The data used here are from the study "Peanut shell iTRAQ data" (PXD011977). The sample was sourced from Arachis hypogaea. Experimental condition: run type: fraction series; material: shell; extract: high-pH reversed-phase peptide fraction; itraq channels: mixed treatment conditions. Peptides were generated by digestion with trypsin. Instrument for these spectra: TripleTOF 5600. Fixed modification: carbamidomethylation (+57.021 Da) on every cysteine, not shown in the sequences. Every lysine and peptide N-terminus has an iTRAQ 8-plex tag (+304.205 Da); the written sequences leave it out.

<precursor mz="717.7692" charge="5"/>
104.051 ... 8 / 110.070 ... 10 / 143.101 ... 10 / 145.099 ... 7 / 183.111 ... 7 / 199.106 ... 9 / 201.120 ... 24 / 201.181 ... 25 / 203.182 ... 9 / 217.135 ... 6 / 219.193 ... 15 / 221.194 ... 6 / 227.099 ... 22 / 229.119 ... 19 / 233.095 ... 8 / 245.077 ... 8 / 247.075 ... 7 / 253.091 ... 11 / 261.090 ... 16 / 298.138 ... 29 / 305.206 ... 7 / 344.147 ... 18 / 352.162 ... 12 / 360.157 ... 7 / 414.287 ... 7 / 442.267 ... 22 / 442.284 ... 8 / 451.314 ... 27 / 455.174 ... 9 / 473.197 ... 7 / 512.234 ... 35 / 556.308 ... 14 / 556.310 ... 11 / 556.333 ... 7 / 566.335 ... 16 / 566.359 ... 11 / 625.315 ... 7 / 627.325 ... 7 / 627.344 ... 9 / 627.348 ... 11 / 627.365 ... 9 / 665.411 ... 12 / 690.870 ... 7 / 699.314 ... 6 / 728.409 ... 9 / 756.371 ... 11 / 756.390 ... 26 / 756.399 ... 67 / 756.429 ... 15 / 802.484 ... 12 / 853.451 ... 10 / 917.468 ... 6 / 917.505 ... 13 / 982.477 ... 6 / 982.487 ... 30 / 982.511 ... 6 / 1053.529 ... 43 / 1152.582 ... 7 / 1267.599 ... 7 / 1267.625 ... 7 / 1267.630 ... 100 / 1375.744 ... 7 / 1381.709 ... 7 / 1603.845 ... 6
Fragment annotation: 451.314 y1, 566.335 y2, 665.411 y3, 802.484 y4, 917.505 y5, 1375.744 y9, 1603.845 y11, 442.267 b1, 556.310 b2, 627.348 b3, 756.390 b4, 853.451 b5, 982.487 b6, 1053.529 b7, 1152.582 b8, 1267.625 b9, 690.870 b10^2, 556.333 y7-H2O^2, 625.315 b9-H2O^2, 298.138 internal-AEP, 344.147 internal-VED, 352.162 internal-VDH, 360.157 internal-MEV, 512.234 internal-PEAVD, 104.051 imm M, 110.070 imm H
Proposed peptide: HNAEPEAVDLLMEVEDLDMLVDHVDK
How sure: 99%
Modifications: only the fixed ones; Mass error: +2.7 ppm; Share of listed intensity explained: 43%; Cleavages seen: 17 of 25; Source protein: 26S proteasome non-ATPase regulatory subunit 2 homolog (Ahy_A03g015199, A0A445E060); Order taken from the database: L11-E15, D16-L17, D18-V21